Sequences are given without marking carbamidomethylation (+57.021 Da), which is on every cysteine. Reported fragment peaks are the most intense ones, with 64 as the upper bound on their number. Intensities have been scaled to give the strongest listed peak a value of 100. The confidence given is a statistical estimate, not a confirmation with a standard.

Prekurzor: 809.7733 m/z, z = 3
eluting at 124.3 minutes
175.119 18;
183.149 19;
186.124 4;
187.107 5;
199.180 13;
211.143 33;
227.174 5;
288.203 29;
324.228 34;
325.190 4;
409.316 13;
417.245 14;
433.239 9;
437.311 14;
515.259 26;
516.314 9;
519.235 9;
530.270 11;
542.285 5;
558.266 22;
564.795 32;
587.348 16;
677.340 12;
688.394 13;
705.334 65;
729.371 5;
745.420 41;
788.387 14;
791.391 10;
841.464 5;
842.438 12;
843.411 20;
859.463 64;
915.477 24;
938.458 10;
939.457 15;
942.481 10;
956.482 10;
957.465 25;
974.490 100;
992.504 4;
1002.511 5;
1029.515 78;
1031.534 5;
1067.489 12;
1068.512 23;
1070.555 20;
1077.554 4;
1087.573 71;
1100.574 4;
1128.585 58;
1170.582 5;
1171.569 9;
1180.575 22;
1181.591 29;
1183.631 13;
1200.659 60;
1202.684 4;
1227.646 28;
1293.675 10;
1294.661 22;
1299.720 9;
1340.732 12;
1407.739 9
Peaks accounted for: y_1 (175.119); b_2 (187.107); LL-CO internal (199.180); LL internal (227.174); y_2 (288.203); y_3 (417.245); b_9++ (515.259); y_4 (516.314); YAHF internal (519.235); a_5 (530.270); b_5 (558.266); b_10++ (564.795); y_5 (587.348); a_6 (677.340); y_6 (688.394); b_6 (705.334); y_7 (745.420); y_8-NH3 (842.438); y_8 (859.463); b_8 (915.477); y_9-H2O (956.482); y_9-NH3 (957.465); y_9 (974.490); b_9 (1029.515); b_20++ (1070.555); y_10 (1087.573); b_10 (1128.585); y_11-NH3 (1183.631); y_11 (1200.659); b_11 (1227.646); y_12 (1299.720); b_12 (1340.732)
Shortlist: {"SVYAHFPINVVLLDNGTAVEIR": "secure, 99%"}
Mods: none | Molecular formula: C111H175N29O32 | Precursor mass error: +0.9 ppm | Bond coverage: 17 of 21 | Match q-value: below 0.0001 | From protein: Large ribosomal subunit protein uL6 (MEDL_39267, A0A8S3T6V3) | Position in protein: 132-153 | Neutral mass: 2426.298 Da | Order not fixed by the main ion series: S1-V2, Y3-H5, P7-I8
Likely interfering peptide: LPLIIEFTQESAQK (2+, m/z 808.95): b_2 (211.143); b_3 (324.228); y_4 (433.239); b_4 (437.311); y_7 (791.391); y_8 (938.458); y_11 (1293.675)

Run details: In terms of species, the sample is from Mytilus edulis. Sample conditions: material: digestive gland mitochondria; extract: phosphoprotein enrichment; treatment: hypoxia-reoxygenation (10 min anoxia, 15 min reoxygenation). Protease used: trypsin. Spectra were acquired on Q Exactive.